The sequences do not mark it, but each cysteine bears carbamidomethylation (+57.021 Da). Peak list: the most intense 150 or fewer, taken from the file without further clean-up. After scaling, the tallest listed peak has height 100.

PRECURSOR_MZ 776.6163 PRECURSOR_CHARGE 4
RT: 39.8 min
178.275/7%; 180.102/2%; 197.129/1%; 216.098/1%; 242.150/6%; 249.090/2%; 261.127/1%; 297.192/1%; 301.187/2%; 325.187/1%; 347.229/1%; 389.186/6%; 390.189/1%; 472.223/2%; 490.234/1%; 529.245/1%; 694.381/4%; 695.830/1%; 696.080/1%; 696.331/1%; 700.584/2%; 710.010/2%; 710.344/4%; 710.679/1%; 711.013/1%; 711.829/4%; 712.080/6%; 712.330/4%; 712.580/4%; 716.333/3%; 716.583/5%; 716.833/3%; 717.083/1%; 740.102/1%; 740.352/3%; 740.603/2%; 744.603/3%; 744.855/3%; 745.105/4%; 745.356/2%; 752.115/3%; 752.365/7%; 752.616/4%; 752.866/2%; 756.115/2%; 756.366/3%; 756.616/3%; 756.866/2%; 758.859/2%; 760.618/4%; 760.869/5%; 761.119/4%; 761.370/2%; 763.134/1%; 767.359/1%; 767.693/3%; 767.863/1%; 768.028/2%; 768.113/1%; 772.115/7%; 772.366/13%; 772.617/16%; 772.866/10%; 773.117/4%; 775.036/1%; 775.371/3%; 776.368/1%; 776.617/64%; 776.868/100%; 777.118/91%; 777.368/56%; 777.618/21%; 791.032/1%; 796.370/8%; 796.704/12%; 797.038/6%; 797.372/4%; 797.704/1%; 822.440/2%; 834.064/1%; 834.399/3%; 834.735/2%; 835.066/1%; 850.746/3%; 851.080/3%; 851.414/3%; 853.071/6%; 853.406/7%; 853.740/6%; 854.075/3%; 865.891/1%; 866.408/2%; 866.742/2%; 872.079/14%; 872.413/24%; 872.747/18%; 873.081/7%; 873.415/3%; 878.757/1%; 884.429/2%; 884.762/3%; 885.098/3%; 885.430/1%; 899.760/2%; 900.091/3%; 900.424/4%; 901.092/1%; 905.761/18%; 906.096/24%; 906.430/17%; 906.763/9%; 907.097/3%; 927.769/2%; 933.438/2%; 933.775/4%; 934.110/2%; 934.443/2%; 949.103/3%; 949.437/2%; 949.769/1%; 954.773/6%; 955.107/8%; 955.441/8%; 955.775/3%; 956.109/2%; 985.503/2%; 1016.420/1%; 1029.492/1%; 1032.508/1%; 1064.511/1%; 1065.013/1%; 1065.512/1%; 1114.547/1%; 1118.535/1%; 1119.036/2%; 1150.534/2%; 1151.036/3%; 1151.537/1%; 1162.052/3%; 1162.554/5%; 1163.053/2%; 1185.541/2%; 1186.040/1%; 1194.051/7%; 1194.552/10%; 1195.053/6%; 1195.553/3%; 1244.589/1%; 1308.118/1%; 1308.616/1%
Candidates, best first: {"AGLM[Oxidation]TGGISGDANNRWDKEEYQSLM[Oxidation]SLK": 0.99}
Mods: oxidation on M4 and oxidation on M25; Calculated monoisotopic mass: 3102.4386 Da; Error: -0.8 ppm; Share of listed intensity explained: 81%; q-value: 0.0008; Species: Saccharomyces cerevisiae; Order taken from the database: G10-D11, A12-R15, W16-E19, S23-M25, S26-K28
Peak annotations:
ion	m/z
precursor++++ iso1	776.868
precursor++++ iso2	777.118
precursor++++	776.617
precursor++++ iso3	777.368
y23+++ iso1	872.413
y24+++ iso1	906.096
y23+++ iso2	872.747
y24+++	905.761
y24+++ iso2	906.430
precursor-NH3++++ iso1	772.617
y23+++	872.079
precursor-NH3++++	772.366
y20+++ iso1	796.704
precursor-NH3++++ iso2	772.866
y20++ iso1	1194.552
y24+++ iso3	906.763
y25+++ iso1	955.107
y20+++	796.370
y25+++ iso2	955.441
y20++	1194.051
precursor-H2O++++	772.115
y22+++ iso1	853.406
y23+++ iso3	873.081
y20++ iso2	1195.053
y22+++ iso2	853.740
b4	389.186
y20+++ iso2	797.038
y25+++	954.773
y22+++	853.071
b3	242.150
precursor-CH4SO++++ iso1	760.869
y20-CH4SO++ iso1	1162.554
y6	694.381
y17+++ iso1	710.344
precursor-CH4SO++++ iso2	761.119
precursor-NH3++++ iso3	773.117
precursor-CH4SO++++	760.618
y20+++ iso3	797.372
y26++++ iso2	745.105
y25+++ iso3	955.775
y19++ iso1	1151.036
b15++	716.333
y20-CH4SO++	1162.052
y21+++ iso1	834.399
y22+++ iso3	854.075
y26++++ iso1	744.855
b15++ iso1	716.833
y20++ iso3	1195.553
y19+++ iso1	767.693
y26++++	744.603
y17+++	710.010
y19++	1150.534
y8	985.503
b5-H2O	472.223
y26++++ iso3	745.356
y7	822.440
y20-CH4SO++ iso2	1163.053
precursor-CH4SO++++ iso3	761.370
y21+++ iso2	834.735
int M[Oxidation]T	249.090
y20-NH3++	1185.541
y27++++	758.859
y19+++ iso2	768.028
y19-CH4SO++ iso1	1119.036
y3	347.229
y19++ iso2	1151.537
int QS	216.098
y17+++ iso2	710.679
y17++ iso1	1065.013
y19+++	767.359
y17++	1064.511
y19-CH4SO++	1118.535
int LM[Oxidation]	261.127
b6-H2O	529.245
y20-NH3++ iso1	1186.040
b5	490.234
y21+++	834.064
y17-CH4SO++	1032.508
y17++ iso2	1065.512
b4 iso1	390.189
y9	1114.547
b4-CH4SO	325.187
y21+++ iso3	835.066
y17+++ iso3	711.013

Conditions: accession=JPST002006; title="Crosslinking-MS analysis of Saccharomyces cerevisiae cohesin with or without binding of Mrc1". In terms of species, the sample is from Saccharomyces cerevisiae. Sample conditions: material: purified proteins (cohesin, Tof1-Csm3, Chl1); treatment: with Mrc1; extract: size exclusion chromatography crosslink enrichment; fraction: SEC fraction 7. Cleavage enzyme: trypsin. Analysis was carried out on Orbitrap Fusion Lumos.